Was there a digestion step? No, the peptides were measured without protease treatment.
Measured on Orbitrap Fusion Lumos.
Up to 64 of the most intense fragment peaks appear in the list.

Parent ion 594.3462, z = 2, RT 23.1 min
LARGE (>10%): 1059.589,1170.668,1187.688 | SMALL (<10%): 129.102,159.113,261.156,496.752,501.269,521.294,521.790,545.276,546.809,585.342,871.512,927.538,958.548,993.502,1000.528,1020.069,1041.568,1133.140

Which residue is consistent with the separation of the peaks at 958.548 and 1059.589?
A difference of 101.041 is observed; it matches threonine (T), residue mass 101.048.

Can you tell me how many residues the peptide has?
Residues: 10.

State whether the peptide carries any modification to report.
No, none.

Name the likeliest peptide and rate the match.
KTSNNRLLNK
Confidence: 99%
Not ruled out: none in contention

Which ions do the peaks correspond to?
  129.102 y_1-H2O
  261.156 y_2
  521.294 b_9++
  521.790 y_9-NH3++
  545.276 b_5
  585.342 p-H2O++
  871.512 y_7
  927.538 b_8
  958.548 y_8
  1059.589 y_9
  1187.688 p

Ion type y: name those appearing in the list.
y2, y7, y8 and y9.

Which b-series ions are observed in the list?
b5, b8 and b9.

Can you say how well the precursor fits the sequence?
The mass error is -0.3 ppm, as the calculated m/z is 594.3464.